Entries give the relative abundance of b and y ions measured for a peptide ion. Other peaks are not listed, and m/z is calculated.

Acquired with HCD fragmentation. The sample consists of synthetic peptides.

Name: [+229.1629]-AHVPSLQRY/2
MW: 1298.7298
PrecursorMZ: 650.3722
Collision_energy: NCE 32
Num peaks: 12
182.0812 5 y1
301.2073 30 b1
438.2662 55 b2
481.7847 7 b7++
537.3347 64 b3
559.8352 17 b8++
721.4194 6 b5
763.4097 100 y6
834.5035 9 b6
862.4781 26 y7
962.5621 5 b7
999.5370 41 y8

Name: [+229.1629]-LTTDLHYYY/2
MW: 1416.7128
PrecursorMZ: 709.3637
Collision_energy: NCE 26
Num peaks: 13
343.2543 2 b1
345.1445 4 y2
455.7634 100 b6++
508.2078 3 y3
537.2951 67 b7++
545.3496 1 b3
618.8267 32 b8++
645.2667 4 y4
660.3766 31 b4
758.3508 5 y5
773.4606 55 b5
910.5195 20 b6
1073.5829 3 b7

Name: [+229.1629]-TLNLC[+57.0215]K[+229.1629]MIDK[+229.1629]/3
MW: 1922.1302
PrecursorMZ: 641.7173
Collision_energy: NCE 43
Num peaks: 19
331.2179 40 b1
376.2757 100 y1
444.3019 20 b2
491.3027 19 y2
546.8462 3 y5++
558.3448 26 b3
594.8624 12 b6++
604.3867 14 y3
626.8615 5 y6++
660.3826 9 b7++
671.4290 10 b4
683.4036 3 y7++
716.9247 3 b8++
735.4272 13 y4
740.4250 6 y8++
774.4381 9 b9++
796.9670 5 y9++
831.4596 7 b5
1092.6852 1 y5

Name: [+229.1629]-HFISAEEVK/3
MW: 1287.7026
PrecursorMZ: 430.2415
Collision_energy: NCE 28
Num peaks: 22
147.1128 14 y1
184.1182 5 b1++
246.1812 26 y2
257.6524 21 b2++
314.1944 11 b3++
357.7104 13 b4++
367.2291 93 b1
375.2238 5 y3
388.2134 2 y7++
393.2290 4 b5++
457.7503 15 b6++
504.2664 11 y4
514.2975 70 b2
522.2716 6 b7++
575.3035 15 y5
627.3816 10 b3
662.3356 100 y6
714.4136 3 b4
775.4196 20 y7
785.4507 3 b5
914.4933 4 b6
1043.5359 3 b7

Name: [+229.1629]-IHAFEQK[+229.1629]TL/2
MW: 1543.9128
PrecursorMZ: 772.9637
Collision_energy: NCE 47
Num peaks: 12
343.2543 100 b1
480.3132 70 b2
551.3503 37 b3
590.4075 13 y3
698.4187 13 b4
718.4661 8 y4
827.4613 9 b5
847.5087 5 y5
955.5199 5 b6
994.5771 4 y6
1065.6141 6 y7
1202.6731 3 y8

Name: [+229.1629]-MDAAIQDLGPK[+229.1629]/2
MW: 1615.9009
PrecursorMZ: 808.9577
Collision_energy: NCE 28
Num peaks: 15
361.2107 17 b1
473.3285 50 y2
476.2376 67 b2
530.3500 50 y3
547.2748 17 b3
618.3119 33 b4
643.4340 100 y4
731.3959 33 b5
758.4610 17 y5
859.4545 17 b6
886.5195 33 y6
974.4814 83 b7
1087.5656 17 b8
1141.6779 33 y9
1144.5870 17 b9

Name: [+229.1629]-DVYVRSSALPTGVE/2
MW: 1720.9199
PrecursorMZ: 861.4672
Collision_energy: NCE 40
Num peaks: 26
148.0604 40 y1
247.1288 23 y2
304.1503 4 y3
345.1971 100 b1
405.1980 14 y4
444.2656 50 b2
502.2508 48 y5
518.7849 26 b7++
554.3034 63 b8++
607.3289 81 b3
610.8455 47 b9++
615.3348 9 y6
659.3718 22 b10++
706.3973 49 b4
709.8957 26 b11++
738.4064 56 b12++
787.9406 10 b13++
862.4984 7 b5
1016.5371 7 y10
1036.5625 10 b7
1107.5996 27 b8
1115.6055 4 y11
1220.6836 18 b9
1278.6688 10 y12
1377.7373 22 y13
1475.8055 4 b12